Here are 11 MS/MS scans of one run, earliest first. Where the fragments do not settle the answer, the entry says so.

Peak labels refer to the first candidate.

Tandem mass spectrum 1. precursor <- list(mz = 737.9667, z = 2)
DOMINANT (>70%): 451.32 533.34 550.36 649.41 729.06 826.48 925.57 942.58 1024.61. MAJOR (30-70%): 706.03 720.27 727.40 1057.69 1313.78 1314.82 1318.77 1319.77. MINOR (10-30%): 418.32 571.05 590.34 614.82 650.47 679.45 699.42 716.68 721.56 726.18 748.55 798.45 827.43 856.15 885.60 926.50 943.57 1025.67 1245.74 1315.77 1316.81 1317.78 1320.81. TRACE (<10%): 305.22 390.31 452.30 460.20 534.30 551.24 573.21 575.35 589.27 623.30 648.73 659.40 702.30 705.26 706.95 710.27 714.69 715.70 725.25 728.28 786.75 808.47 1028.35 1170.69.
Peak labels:
451.32: y1 +K[+304.2071]
550.36: y2 +V
649.41: y3 +V
748.55: y4 +V
885.60: y5 +H
942.58: y6 +G
1057.69: y7 +N[+0.9840]
418.32: b1 +[+304.2071]-L
533.34: b2 +N[+0.9840]
590.34: b3 +G
727.40: b4 +H
826.48: b5 +V
925.57: b6 +V
1024.61: b7 +V
573.21: b3-NH3
808.47: b5-H2O
390.31: a1
699.42: a4
798.45: a5
729.06: parent-H2O(2+)
452.30: y1+i
534.30: b2+i
551.24: y2+i
650.47: y3+i
728.28: b4+i
827.43: b5+i
926.50: b6+i
943.57: y6+i
1025.67: b7+i
Candidate sequences:
- [+304.2071]-LN[+0.9840]GHVVVK[+304.2071] (99%)
Mass error: +1.6 ppm
Protein match: Malectin (Mlec, Q5FVQ4)
Taxon: Rattus norvegicus
Order not shown by the fragments: none

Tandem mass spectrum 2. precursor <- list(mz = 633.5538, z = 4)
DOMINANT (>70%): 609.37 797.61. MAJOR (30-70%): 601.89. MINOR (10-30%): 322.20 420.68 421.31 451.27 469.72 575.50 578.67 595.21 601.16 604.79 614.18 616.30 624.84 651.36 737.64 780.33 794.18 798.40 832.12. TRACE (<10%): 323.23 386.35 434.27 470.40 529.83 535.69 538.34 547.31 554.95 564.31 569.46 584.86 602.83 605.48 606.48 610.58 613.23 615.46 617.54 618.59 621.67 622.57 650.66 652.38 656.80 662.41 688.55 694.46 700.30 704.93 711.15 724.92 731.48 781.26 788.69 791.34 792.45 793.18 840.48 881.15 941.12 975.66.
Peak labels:
322.20: y2 +FR
451.27: y3 +E
564.31: y4 +L
651.36: y5 +S
780.33: y6 +E
797.61: y13(2+)
881.15: y14(2+) +S[+79.9663]
434.27: b1 +[+304.2071]-E
547.31: b2 +L
737.64: b16(3+)
832.12: y14-H3PO4(2+)
616.30: b3-H2O
840.48: b5-H3PO4
420.68: b5-H3PO4(2+)
606.48: a3
469.72: b5(2+) or b6-H3PO4(2+)
700.30: y11(2+) or y17(3+)
609.37: parent-H3PO4(4+)
652.38: y5+i
781.26: y6+i
Candidate sequences:
- [+304.2071]-ELSHS[+79.9663]PPRDNSFESLEFR (90%)
Mass error: +1.8 ppm
Protein match: Serine/arginine repetitive matrix 2 (Srrm2, A0A8I6A2Y2)
Taxon: Rattus norvegicus
Order not shown by the fragments: S3-H4, P6-F12, F17-R18

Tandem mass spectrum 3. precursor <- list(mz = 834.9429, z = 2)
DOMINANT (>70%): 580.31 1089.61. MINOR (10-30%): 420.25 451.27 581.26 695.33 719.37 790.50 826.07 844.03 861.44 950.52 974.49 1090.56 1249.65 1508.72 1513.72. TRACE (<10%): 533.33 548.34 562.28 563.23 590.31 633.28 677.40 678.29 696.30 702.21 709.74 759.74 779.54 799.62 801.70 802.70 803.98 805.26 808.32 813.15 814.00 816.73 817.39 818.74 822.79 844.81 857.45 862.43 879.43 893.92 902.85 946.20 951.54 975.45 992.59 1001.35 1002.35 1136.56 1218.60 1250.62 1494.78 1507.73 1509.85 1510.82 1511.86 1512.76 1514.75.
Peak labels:
451.27: y3 +YLR
580.31: y4 +E
695.33: y5 +N[+0.9840]
808.32: y6 +L
879.43: y7 +A
950.52: y8 +A
1136.56: y10 +GE
1249.65: y11 +L
420.25: b1 +[+304.2071]-D
533.33: b2 +L
590.31: b3 +G
719.37: b4 +E
790.50: b5 +A
861.44: b6 +A
974.49: b7 +L
1089.61: b8 +N[+0.9840]
1218.60: b9 +E
1494.78: b11 +YL
677.40: y5-H2O
678.29: y5-NH3
826.07: parent-H2O(2+)
581.26: y4+i
696.30: y5+i
951.54: y8+i
975.45: b7+i
1090.56: b8+i
1250.62: y11+i
Candidate sequences:
- [+304.2071]-DLGEAALN[+0.9840]EYLR (99%)
Mass error: +1.3 ppm
Order not shown by the fragments: Y10-L11

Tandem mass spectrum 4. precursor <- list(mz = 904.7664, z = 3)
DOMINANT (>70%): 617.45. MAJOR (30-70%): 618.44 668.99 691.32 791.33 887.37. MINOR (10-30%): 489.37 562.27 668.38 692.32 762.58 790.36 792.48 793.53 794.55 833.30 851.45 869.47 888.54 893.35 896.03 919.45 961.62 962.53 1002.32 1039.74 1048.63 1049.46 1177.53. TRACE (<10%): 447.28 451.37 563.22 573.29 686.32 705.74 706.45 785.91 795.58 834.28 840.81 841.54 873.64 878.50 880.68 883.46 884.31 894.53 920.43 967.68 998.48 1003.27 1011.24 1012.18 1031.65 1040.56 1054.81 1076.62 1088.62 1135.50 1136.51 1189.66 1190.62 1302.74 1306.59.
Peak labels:
447.28: y5
562.27: y6 +D
691.32: y7 +E
790.36: y8 +V
919.45: y9 +E
1135.50: y11 +SE
705.74: y13(2+) +M[+15.9949]Q
762.58: y14(2+) +L
489.37: b2 +[+304.2071]-AL
617.45: b3 +Q
962.53: b6 +PPC[+47.9847]
1076.62: b7 +N
1189.66: b8 +L
1302.74: b9 +L
1177.53: b18(2+)
793.53: b5-H2O
1048.63: y19(2+) or y10
563.22: y6+i
618.44: b3+i
692.32: y7+i
920.43: y9+i
1136.51: y11+i
1190.62: b8+i
Candidate sequences:
- [+304.2071]-ALQPPC[+47.9847]NLLM[+15.9949]QSEEVEDSGGAR (85%)
Mass error: +2.6 ppm
Protein match: Long-chain-fatty-acid--CoA ligase 6 (Acsl6, P33124)
Taxon: Rattus norvegicus
Order not shown by the fragments: A1-L2, P4-C6, M10-Q11, S12-E13, G19-R22

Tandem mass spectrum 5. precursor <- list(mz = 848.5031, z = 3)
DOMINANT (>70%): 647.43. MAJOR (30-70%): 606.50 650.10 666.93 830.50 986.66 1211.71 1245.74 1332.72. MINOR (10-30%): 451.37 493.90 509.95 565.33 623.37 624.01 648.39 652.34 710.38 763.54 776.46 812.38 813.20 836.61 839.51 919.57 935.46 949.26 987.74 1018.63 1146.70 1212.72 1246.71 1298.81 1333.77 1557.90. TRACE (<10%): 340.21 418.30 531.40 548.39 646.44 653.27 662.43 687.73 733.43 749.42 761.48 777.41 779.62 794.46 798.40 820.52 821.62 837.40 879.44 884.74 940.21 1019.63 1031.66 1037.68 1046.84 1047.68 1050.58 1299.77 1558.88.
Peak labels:
451.37: y1 +K[+304.2071]
647.43: y3 +PV
776.46: y4 +E
986.66: y6 +PL
493.90: y6(2+)
1211.71: y8 +PQ
606.50: y8(2+)
1298.81: y9 +S
650.10: y9(2+)
763.54: y11(2+) +QV
418.30: b1 +[+304.2071]-L
531.40: b2 +L
733.43: b4 +SN[+0.9840]
820.52: b5 +S
919.57: b6 +V
1018.63: b7 +V
509.95: b7(2+)
1146.70: b8 +Q
1245.74: b9 +V
623.37: b9(2+)
1332.72: b10 +S
666.93: b10(2+)
1557.90: b12 +PQ
779.62: b12(2+)
884.74: b14(2+) +PL
949.26: b15(2+) +E
940.21: b15-H2O(2+)
648.39: y3+i
777.41: y4+i
987.74: y6+i
1019.63: b7+i
1212.72: y8+i
1246.71: b9+i
1299.77: y9+i
1333.77: b10+i
1558.88: b12+i
Candidate sequences:
- [+304.2071]-LLSN[+0.9840]SVVQVSPQPLEPVK[+304.2071] (95%)
Mass error: +0.3 ppm
Protein match: Coronin (Coro2a, A0A0G2QC56)
Taxon: Rattus norvegicus
Order not shown by the fragments: S3-N4, P11-Q12, P13-L14, P16-V17

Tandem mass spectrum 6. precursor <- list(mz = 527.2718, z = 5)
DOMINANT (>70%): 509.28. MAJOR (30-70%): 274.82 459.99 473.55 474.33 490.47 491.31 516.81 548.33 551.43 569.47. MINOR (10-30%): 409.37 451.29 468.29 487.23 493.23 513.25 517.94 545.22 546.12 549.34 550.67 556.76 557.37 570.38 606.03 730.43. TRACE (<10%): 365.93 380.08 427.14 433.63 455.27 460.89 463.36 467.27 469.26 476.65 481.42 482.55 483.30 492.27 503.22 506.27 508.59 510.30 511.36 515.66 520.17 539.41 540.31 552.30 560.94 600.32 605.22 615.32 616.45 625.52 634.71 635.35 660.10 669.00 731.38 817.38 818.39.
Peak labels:
451.29: y1 +K[+304.2071]
548.33: y2 +P
274.82: y2(2+)
490.47: y6(2+)
569.47: y8(2+) +SA
468.29: b1 +[+304.2071]-Y
615.32: b2 +F
730.43: b3 +D
817.38: b4 +S
409.37: b4(2+)
549.34: y2+i
731.38: b3+i
Candidate sequences:
- [+304.2071]-YFDSFGDLSSASAIM[+15.9949]GNPK[+304.2071] with an M+1 precursor (99%)
Order not shown by the fragments: F5-A11, S12-A13, I14-N17

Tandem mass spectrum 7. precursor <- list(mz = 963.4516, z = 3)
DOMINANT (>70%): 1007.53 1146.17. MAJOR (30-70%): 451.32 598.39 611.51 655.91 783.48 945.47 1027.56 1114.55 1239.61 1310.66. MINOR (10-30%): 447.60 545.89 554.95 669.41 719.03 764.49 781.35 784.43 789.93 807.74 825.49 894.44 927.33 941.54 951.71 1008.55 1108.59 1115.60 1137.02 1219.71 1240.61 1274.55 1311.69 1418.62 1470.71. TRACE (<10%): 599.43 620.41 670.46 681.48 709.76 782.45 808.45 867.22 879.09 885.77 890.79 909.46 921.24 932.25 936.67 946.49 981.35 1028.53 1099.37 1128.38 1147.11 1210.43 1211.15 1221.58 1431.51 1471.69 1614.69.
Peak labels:
451.32: y1 +K[+304.2071]
598.39: y2 +F
669.41: y3 +A
783.48: y4 +N
1027.56: y6 +N[+0.9840]E
1114.55: y7 +S
1274.55: y8 +C[+57.0215]
681.48: y9(2+) +S
1418.62: y10 +G
709.76: y10(2+)
789.93: y11(2+) +C[+57.0215]
825.49: y12(2+) +A
890.79: y13(2+) +M
941.54: y14(2+) +T
781.35: b4
894.44: b5 +L
1007.53: b6 +I
1108.59: b7 +T
554.95: b7(2+)
1239.61: b8 +M
620.41: b8(2+)
1310.66: b9 +A
655.91: b9(2+)
1470.71: b10 +C[+57.0215]
764.49: b11(2+) +G
1614.69: b12 +S
807.74: b12(2+)
1146.17: b18(2+)
1219.71: b19(2+) +F
932.25: y14-H2O(2+)
1221.58: b8-H2O
879.09: b13-H2O(2+)
1137.02: b18-H2O(2+)
599.43: y2+i
670.46: y3+i
782.45: b4+i
784.43: y4+i
1008.55: b6+i
1028.53: y6+i
1115.60: y7+i
1240.61: b8+i
1311.69: b9+i
1471.69: b10+i
Candidate sequences:
- [+304.2071]-GMC[+57.0215]QLITMAC[+57.0215]GSC[+57.0215]SN[+0.9840]ENAFK[+304.2071] (65%)
- [+304.2071]-GMC[+57.0215]QLITMAC[+57.0215]GSC[+57.0215]SNEN[+0.9840]AFK[+304.2071] (30%)
The site of the modification is ambiguous.
Protein match: 4-aminobutyrate aminotransferase, mitochondrial (Abat, P50554)
Taxon: Rattus norvegicus

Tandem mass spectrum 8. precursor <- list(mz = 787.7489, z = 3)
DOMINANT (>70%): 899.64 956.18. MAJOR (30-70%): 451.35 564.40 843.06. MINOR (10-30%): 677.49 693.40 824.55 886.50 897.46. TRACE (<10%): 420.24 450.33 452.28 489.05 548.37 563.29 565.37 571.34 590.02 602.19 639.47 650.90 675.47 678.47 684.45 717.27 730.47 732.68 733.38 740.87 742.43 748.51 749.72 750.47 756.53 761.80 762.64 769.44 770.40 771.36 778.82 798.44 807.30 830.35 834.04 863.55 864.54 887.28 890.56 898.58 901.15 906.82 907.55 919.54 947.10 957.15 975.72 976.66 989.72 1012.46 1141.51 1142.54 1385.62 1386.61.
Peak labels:
451.35: y1 +K[+304.2071]
564.40: y2 +L
677.49: y3 +L
748.51: y4 +A
863.55: y5 +D
976.66: y6 +L
675.47: y9(2+) +EN[+0.9840]E
420.24: b1 +[+304.2071]-D
897.46: b6
1012.46: b7 +D
1141.51: b8 +E
571.34: b8(2+)
1385.62: b10 +N[+0.9840]E
693.40: b10(2+)
749.72: b11(2+) +L
843.06: b13(2+) +DA
956.18: b15(2+) +LL
730.47: y4-H2O
740.87: b11-H2O(2+)
834.04: b13-H2O(2+)
890.56: b14-H2O(2+) or y13-H2O(2+)
899.64: y13(2+) or b14(2+)
452.28: y1+i
565.37: y2+i
678.47: y3+i
864.54: y5+i
898.58: b6+i
1142.54: b8+i
1386.61: b10+i
Candidate sequences:
- [+304.2071]-DGSGYIDEN[+0.9840]ELDALLK[+304.2071] (95%)
Mass error: +0.2 ppm
Protein match: Calretinin (Calb2, P47728)
Taxon: Rattus norvegicus
Order not shown by the fragments: G2-I6, N9-E10

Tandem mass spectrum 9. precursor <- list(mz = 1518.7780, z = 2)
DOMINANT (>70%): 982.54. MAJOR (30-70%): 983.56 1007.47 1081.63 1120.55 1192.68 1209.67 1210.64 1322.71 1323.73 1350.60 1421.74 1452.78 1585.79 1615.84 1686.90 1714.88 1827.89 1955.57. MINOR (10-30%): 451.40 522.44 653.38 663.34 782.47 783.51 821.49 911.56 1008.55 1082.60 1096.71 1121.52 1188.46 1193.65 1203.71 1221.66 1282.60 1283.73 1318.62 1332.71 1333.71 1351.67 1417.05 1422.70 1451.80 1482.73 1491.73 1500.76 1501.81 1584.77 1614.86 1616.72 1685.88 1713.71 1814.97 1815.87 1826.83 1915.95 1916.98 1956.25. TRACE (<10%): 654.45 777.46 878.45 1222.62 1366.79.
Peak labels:
451.40: y1 +K[+304.2071]
522.44: y2 +A
653.38: y3 +M
782.47: y4 +E
911.56: y5 +E
982.54: y6 +A
1081.63: y7 +V
1209.67: y8 +Q
1322.71: y9 +L
1451.80: y10 +E
1614.86: y11 +Y
1685.88: y12 +A
1814.97: y13 +E
1915.95: y14 +T
663.34: b4
821.49: b6 +GT
878.45: b7 +G
1007.47: b8 +E
1120.55: b9 +L
1221.66: b10 +T
1350.60: b11 +E
1421.74: b12 +A
1584.77: b13 +Y
1713.71: b14 +E
1826.83: b15 +L
1203.71: b10-H2O
1332.71: b11-H2O
654.45: y3+i
783.51: y4+i
983.56: y6+i
1008.55: b8+i
1082.60: y7+i
1121.52: b9+i
1210.64: y8+i
1222.62: b10+i
1323.73: y9+i
1351.67: b11+i
1422.70: b12+i
1585.79: b13+i
1815.87: y13+i
1916.98: y14+i
Candidate sequences:
- [+304.2071]-AGTEGTGELTEAYELQVAEEMAK[+304.2071] with an M+1 precursor (99%)
Order not shown by the fragments: A1-E4, G5-T6

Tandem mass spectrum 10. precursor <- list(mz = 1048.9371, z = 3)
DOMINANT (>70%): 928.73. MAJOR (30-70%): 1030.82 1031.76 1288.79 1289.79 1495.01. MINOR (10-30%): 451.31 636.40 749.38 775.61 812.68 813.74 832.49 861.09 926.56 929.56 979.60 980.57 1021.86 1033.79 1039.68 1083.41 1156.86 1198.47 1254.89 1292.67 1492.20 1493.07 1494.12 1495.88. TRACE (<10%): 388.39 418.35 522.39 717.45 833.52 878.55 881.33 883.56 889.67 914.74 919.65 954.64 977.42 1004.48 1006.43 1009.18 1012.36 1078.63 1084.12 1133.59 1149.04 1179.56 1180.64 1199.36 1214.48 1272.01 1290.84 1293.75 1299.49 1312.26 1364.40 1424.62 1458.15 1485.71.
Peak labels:
451.31: y1 +K[+304.2071]
522.39: y2 +A
636.40: y3 +N
749.38: y4 +I
878.55: y5 +E
979.60: y6 +T
1078.63: y7 +V
1288.79: y9 +PL
861.09: y10(2+) +K[+304.2071]
926.56: y11(2+) +M
1156.86: y15(2+)
1214.48: y16(2+) +D
1299.49: y18(2+) +GL
418.35: b1 +[+304.2071]-I
717.45: b4 +EGL
832.49: b5 +D
1179.56: b8 +SEM
1292.67: b9 +I
928.73: b11(2+) +MK[+304.2071]
1033.79: b13(2+) +PL
1083.41: b14(2+) +V
1133.59: b15(2+) +T
1198.47: b16(2+) +E
1254.89: b17(2+) +I
1039.68: y13-H2O(2+)
833.52: b5+i
980.57: y6+i
1180.64: b8+i
1289.79: y9+i
1293.75: b9+i
Candidate sequences:
- [+304.2071]-IEGLDSEMIMK[+304.2071]PLVTEINAK[+304.2071] with an M+1 precursor (99%)
Order not shown by the fragments: G3-L4, S6-M8, P12-L13

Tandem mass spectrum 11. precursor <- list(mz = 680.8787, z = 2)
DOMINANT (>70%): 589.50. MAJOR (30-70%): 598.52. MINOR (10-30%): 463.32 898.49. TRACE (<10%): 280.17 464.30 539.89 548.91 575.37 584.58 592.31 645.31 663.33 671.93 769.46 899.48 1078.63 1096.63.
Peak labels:
463.32: y4
592.31: y5 +E
769.46: b4
898.49: b5 +E
1096.63: b7 +PT
1078.63: b7-H2O
464.30: y4+i
899.48: b5+i
Candidate sequences:
- [+304.2071]-GFFIEPTVF (90%)
Mass error: +2.1 ppm
Protein match: Retinal dehydrogenase 2 (Aldh1a2, Q63639)
Taxon: Rattus norvegicus
Termini: one end was not made by the enzyme
Order not shown by the fragments: G1-I4, P6-T7, V8-F9

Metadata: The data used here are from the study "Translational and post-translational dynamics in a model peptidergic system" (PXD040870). Organism: Rattus norvegicus. Recorded for this sample: strain: Sprague Dawley; material: supraoptic nucleus (neuronal cell bodies); group: treatments mixed within TMT plex: control and 48 h water deprivation; fraction: 13. Protease: trypsin. Note that the data were acquired on Orbitrap Fusion Lumos with CID fragmentation. Expect fragment mass errors of up to 0.5 m/z.